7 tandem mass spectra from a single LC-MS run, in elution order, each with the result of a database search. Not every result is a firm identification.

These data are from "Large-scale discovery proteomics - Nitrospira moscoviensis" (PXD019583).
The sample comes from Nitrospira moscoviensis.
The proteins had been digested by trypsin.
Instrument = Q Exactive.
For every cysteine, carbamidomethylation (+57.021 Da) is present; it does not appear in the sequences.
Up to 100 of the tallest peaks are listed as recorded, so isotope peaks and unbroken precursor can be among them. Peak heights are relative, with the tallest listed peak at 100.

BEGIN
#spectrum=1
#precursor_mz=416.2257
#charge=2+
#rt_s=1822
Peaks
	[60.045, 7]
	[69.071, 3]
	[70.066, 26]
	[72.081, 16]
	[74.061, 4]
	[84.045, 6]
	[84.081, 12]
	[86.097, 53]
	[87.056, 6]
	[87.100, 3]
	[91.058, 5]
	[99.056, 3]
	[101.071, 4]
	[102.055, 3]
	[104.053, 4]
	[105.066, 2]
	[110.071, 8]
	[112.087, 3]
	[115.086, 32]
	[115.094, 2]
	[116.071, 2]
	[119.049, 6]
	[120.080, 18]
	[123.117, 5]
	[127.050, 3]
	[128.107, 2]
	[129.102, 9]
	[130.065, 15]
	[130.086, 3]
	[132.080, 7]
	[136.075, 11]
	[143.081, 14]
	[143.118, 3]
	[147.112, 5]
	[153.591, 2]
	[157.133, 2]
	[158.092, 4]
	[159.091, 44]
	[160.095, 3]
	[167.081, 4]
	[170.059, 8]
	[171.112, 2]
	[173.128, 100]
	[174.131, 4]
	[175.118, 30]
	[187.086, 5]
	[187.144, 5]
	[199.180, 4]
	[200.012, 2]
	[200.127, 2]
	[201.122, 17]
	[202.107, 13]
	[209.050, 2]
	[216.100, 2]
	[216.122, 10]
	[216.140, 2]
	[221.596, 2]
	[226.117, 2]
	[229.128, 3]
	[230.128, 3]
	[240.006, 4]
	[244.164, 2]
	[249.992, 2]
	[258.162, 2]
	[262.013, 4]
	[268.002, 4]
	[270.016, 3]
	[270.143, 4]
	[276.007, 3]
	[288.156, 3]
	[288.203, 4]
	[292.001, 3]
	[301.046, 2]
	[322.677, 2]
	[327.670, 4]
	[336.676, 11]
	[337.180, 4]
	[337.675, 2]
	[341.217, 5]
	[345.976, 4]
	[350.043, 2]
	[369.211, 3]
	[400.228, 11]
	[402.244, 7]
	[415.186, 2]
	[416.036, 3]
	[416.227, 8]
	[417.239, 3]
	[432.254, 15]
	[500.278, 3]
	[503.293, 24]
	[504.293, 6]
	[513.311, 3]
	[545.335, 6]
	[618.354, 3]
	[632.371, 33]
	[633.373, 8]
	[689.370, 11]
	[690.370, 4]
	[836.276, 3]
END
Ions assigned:
- 74.061: T immonium
- 86.097: L/I immonium
- 87.056: N immonium
- 87.100: L/I immonium M+1
- 112.087: R-NH3 immonium
- 115.086: a(2)
- 143.081: b(2)
- 158.092: y(1)-NH3
- 159.091: W immonium
- 160.095: W immonium M+1
- 175.118: y(1)
- 288.203: y(2)
- 336.676: y(5)-NH3^2+
- 337.180: y(5)-NH3^2+ M+1
- 402.244: y(3)
- 416.227: prec^2+
- 503.293: y(4)
- 504.293: y(4) M+1
- 689.370: y(5)
- 690.370: y(5) M+1
Best hit: AAWTNIR
Chance of being right: 99%
Monoisotopic mass: 830.4399 Da | Error: -3.7 ppm | Species: Nitrospira moscoviensis | Residues whose order the peaks leave open: none
Looks chimeric with: SISISVAR, charge 2, m/z 416.75; its peaks: b(2) 201.122, b(3) 288.156, y(4) 432.254, y(5) 545.335, y(6) 632.371

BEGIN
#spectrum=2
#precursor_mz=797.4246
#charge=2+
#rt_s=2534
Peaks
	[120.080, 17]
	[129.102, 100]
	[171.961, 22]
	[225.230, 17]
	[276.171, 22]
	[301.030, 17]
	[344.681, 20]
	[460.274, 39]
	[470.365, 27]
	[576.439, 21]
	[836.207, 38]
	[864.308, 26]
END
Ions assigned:
- 120.080: F immonium
- 129.102: y(1)-H2O
- 276.171: b(2)
- 460.274: y(4)
Best hit: KFVASGGTASLDEAIK
Chance of being right: 60%

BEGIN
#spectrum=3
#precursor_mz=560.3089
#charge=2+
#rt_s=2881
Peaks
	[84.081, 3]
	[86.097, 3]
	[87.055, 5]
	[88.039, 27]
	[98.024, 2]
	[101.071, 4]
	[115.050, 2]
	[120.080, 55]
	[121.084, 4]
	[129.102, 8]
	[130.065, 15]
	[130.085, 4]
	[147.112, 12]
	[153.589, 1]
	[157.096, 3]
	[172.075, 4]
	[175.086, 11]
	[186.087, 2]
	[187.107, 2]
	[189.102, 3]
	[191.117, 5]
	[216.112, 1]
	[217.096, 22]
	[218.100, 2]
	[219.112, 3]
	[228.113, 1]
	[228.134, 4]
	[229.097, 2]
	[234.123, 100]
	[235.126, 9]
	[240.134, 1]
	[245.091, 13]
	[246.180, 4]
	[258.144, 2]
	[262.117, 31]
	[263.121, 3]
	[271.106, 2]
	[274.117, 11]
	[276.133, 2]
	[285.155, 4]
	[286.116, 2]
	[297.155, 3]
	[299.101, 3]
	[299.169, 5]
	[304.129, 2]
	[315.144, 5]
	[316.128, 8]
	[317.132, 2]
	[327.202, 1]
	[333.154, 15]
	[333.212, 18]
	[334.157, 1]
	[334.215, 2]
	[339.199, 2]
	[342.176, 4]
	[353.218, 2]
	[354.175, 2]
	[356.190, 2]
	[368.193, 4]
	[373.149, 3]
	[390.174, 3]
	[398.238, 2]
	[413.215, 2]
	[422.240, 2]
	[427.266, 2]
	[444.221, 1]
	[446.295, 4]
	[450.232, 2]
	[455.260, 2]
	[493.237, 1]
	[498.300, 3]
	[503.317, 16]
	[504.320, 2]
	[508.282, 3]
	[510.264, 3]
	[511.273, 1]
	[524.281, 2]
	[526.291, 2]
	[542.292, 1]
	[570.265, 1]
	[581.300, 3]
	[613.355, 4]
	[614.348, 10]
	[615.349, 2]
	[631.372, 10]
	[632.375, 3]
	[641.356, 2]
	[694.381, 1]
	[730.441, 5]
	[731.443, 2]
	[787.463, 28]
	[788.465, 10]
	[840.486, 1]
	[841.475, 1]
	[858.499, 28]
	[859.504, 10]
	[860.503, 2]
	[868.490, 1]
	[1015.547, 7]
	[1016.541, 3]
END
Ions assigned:
- 84.081: K-NH3 immonium
- 86.097: L/I immonium
- 87.055: a(1)
- 101.071: Q immonium
- 120.080: F immonium
- 121.084: F immonium M+1
- 129.102: y(1)-H2O
- 130.085: y(1)-NH3
- 147.112: y(1)
- 157.096: int(GV)
- 186.087: int(QG)
- 187.107: int(SV)
- 191.117: int(FA-CO)
- 219.112: int(FA)
- 228.134: int(VQ)
- 234.123: a(2)
- 235.126: a(2) M+1
- 240.134: int(GLS-H2O)
- 245.091: b(2)-NH3
- 246.180: y(2)
- 258.144: int(GLS)
- 262.117: b(2)
- 263.121: b(2) M+1
- 276.133: int(FAG)
- 285.155: int(GVQ)
- 299.169: int(QGL)
- 315.144: b(3)-H2O
- 316.128: b(3)-NH3
- 317.132: b(3)-NH3 M+1
- 333.154: b(3)
- 333.212: y(3)
- 334.157: b(3) M+1
- 334.215: y(3) M+1
- 342.176: int(GVQG)
- 356.190: int(AGVQ)
- 373.149: b(4)-NH3
- 390.174: b(4)
- 398.238: int(VQGL)
- 446.295: y(4)
- 503.317: y(5)
- 504.320: y(5) M+1
- 614.348: y(6)-NH3
- 615.349: y(6)-NH3 M+1
- 631.372: y(6)
- 632.375: y(6) M+1
- 730.441: y(7)
- 731.443: y(7) M+1
- 787.463: y(8)
- 788.465: y(8) M+1
- 840.486: y(9)-H2O
- 841.475: y(9)-NH3
- 858.499: y(9)
- 859.504: y(9) M+1
- 860.503: y(9) M+2
Best hit: NFAGVQGLSVK
Chance of being right: 99%
Monoisotopic mass: 1118.6084 Da | Error: -4.6 ppm | Species: Nitrospira moscoviensis | Residues whose order the peaks leave open: N1-F2

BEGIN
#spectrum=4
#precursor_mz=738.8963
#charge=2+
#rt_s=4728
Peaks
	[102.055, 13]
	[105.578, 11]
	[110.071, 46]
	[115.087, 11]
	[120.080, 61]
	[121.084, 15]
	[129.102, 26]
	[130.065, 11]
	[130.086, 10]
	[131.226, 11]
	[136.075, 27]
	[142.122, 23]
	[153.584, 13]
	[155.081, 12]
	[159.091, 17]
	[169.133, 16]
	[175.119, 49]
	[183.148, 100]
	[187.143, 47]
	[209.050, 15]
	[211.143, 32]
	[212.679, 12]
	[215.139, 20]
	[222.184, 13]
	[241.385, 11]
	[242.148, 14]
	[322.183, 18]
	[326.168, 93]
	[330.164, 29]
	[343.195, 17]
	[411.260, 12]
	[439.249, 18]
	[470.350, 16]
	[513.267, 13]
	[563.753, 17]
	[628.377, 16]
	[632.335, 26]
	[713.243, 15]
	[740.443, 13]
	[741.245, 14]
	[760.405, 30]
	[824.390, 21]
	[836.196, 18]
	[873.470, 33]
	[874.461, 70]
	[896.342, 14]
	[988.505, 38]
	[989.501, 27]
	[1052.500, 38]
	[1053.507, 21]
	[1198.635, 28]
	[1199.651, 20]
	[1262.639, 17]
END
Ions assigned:
- 120.080: F immonium
- 121.084: F immonium M+1
- 175.119: y(1)
- 187.143: a(2)
- 215.139: b(2)
- 322.183: y(2)
- 326.168: int(PLD)
- 439.249: int(PLDI)
- 760.405: y(6)-CH4SO
- 824.390: y(6)
- 988.505: y(8)-CH4SO
- 989.501: y(8)-CH4SO M+1
- 1052.500: y(8)
- 1053.507: y(8) M+1
- 1198.635: y(10)-CH4SO
- 1262.639: y(10)
Best hit: ITPLDIQQM[+15.9949]VFR
Chance of being right: 90%
Monoisotopic mass: 1475.7806 Da | Error: -1.8 ppm | Species: Nitrospira moscoviensis | Residues whose order the peaks leave open: I1-T2, P3-L4, D5-I6, Q7-V10

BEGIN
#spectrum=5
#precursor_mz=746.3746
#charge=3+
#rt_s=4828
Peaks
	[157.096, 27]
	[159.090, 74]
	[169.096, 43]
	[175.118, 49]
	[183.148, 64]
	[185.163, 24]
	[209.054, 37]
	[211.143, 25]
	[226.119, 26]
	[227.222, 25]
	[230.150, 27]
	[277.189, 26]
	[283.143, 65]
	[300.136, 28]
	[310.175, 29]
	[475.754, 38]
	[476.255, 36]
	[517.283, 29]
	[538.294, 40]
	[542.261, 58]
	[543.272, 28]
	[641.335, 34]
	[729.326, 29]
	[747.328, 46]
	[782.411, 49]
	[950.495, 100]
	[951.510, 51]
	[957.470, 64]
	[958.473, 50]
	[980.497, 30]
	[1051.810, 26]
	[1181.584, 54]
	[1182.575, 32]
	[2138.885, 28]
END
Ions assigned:
- 157.096: int(VG)
- 159.090: W immonium
- 169.096: int(PA)
- 183.148: int(PL-CO)
- 211.143: int(PL)
- 230.150: b(2)
- 300.136: int(PAM)
- 310.175: y(2)
- 475.754: y(8)^2+
- 476.255: y(8)^2+ M+1
- 542.261: int(PAMLE)
- 641.335: int(PAMLEV)
- 729.326: b(6)-H2O
- 782.411: y(6)
- 950.495: y(8)
- 957.470: b(8)
- 958.473: b(8) M+1
- 1181.584: y(11)
Best hit: TKDEWSPLVGSSPAMLEVYK
Chance of being right: 90%
Monoisotopic mass: 2236.1086 Da | Error: -2.9 ppm | Species: Nitrospira moscoviensis | Residues whose order the peaks leave open: T1-K2, D3-L8, G10-S12, P13-A14, M15-V18, Y19-K20

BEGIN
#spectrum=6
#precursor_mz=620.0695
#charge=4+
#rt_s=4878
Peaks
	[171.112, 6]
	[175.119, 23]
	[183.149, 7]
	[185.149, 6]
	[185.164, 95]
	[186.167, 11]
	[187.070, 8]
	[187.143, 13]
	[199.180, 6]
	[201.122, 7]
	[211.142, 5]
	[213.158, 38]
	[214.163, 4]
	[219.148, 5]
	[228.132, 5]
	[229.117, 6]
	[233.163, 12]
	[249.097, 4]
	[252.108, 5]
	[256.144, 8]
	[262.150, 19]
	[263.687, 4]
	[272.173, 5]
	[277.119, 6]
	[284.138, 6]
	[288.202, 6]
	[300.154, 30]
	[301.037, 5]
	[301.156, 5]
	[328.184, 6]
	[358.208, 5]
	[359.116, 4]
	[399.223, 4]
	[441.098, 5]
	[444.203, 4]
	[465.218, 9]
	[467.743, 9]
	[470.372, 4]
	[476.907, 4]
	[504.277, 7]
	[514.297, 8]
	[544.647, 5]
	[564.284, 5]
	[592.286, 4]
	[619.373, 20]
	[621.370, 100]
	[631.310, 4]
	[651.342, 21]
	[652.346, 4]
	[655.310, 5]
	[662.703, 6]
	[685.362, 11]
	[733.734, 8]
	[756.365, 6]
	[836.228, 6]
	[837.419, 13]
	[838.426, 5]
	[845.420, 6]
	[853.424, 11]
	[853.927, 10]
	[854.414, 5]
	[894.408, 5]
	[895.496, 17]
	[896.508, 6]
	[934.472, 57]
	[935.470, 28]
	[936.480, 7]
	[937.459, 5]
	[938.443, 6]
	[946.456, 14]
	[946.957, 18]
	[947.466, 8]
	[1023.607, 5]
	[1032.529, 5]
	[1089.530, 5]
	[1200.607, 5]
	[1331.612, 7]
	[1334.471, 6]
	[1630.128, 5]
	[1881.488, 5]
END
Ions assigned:
- 175.119: y(1)
- 185.164: a(2)
- 186.167: a(2) M+1
- 187.070: int(AD)
- 201.122: int(DL-CO)
- 213.158: b(2)
- 214.163: b(2) M+1
- 228.132: int(LN)
- 229.117: int(DL)
- 252.108: int(NH)
- 256.144: int(PW-CO)
- 262.150: y(2)
- 284.138: int(PW)
- 300.154: int(IAD)
- 301.156: int(IAD) M+1
- 328.184: int(DLV)
- 399.223: b(4)
- 467.743: y(7)^2+
- 504.277: y(4)
- 651.342: y(5)
- 652.346: y(5) M+1
- 837.419: y(6)
- 838.426: y(6) M+1
- 934.472: y(7)
- 935.470: y(7) M+1
- 936.480: y(7) M+2
Best hit: VIADLVLNHTSDQHPWFLESR
Chance of being right: 90%
Monoisotopic mass: 2476.2499 Da | Error: -0.4 ppm | Species: Nitrospira moscoviensis | Residues whose order the peaks leave open: V1-I2, A3-D4, L5-H14, L18-E19

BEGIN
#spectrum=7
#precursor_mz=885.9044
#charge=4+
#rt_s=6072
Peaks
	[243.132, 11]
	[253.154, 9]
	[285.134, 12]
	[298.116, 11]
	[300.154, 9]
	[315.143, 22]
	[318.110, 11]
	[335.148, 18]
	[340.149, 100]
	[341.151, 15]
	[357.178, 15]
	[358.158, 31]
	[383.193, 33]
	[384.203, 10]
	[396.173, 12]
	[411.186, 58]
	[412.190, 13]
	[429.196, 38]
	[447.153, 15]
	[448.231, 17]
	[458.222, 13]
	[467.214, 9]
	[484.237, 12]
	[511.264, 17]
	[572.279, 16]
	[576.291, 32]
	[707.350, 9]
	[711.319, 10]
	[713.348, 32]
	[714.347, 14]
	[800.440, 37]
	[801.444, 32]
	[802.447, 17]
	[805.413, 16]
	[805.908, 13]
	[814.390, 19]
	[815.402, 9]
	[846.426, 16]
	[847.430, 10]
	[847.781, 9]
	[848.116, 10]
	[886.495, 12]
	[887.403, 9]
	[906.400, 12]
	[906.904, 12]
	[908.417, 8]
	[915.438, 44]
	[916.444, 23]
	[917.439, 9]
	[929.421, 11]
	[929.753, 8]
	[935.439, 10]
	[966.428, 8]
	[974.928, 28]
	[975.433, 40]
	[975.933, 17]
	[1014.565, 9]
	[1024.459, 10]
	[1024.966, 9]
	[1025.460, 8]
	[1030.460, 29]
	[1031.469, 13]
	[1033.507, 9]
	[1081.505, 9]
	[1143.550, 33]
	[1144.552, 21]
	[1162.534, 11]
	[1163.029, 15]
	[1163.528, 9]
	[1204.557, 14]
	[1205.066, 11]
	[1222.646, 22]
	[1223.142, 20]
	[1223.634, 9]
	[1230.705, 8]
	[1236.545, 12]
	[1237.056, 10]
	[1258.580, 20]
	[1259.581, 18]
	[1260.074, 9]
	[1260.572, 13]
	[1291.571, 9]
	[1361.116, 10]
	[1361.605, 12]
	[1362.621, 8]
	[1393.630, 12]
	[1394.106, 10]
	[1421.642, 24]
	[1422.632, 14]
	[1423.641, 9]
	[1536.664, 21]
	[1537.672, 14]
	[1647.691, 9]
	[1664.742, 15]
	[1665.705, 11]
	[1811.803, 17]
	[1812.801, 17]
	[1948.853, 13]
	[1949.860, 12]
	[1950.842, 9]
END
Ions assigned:
- 243.132: b(2)
- 285.134: int(HF)
- 300.154: int(IDA)
- 315.143: int(WQ)
- 318.110: int(DAM)
- 335.148: y(2)
- 340.149: b(3)-H2O
- 341.151: b(3)-H2O M+1
- 357.178: y(5)^2+
- 358.158: b(3)
- 384.203: int(VHF)
- 411.186: b(4)-H2O
- 412.190: b(4)-H2O M+1
- 429.196: b(4)
- 448.231: y(3)
- 458.222: y(7)^2+
- 511.264: int(PVWQ)
- 572.279: y(9)^2+
- 576.291: y(4)
- 711.319: y(11)^2+
- 713.348: y(5)
- 714.347: y(5) M+1
- 814.390: y(6)
- 906.400: y(14)^2+
- 906.904: y(14)^2+ M+1
- 915.438: y(7)
- 916.444: y(7) M+1
- 917.439: y(7) M+2
- 966.428: y(15)-NH3^2+
- 974.928: y(15)^2+
- 975.433: y(15)^2+ M+1
- 975.933: y(15)^2+ M+2
- 1024.459: y(16)^2+
- 1024.966: y(16)^2+ M+1
- 1025.460: y(16)^2+ M+2
- 1030.460: y(8)
- 1031.469: y(8) M+1
- 1143.550: y(9)
- 1144.552: y(9) M+1
- 1162.534: y(18)^2+
- 1163.029: y(18)^2+ M+1
- 1163.528: y(18)^2+ M+2
- 1258.580: y(10)
- 1259.581: y(10) M+1
- 1291.571: y(20)-NH3^2+
- 1421.642: y(11)
- 1536.664: y(12)
- 1537.672: y(12) M+1
- 1647.691: y(13)-NH3
- 1664.742: y(13)
- 1811.803: y(14)
- 1812.801: y(14) M+1
- 1948.853: y(15)
- 1949.860: y(15) M+1
Best hit: EIDAMPVWQM[+15.9949]YLVHFQDYDLDTTHQICR
Chance of being right: 95%
Monoisotopic mass: 3539.5948 Da | Error: -1.8 ppm | Species: Nitrospira moscoviensis | Residues whose order the peaks leave open: E1-I2, M5-M10, Y11-L12, C27-R28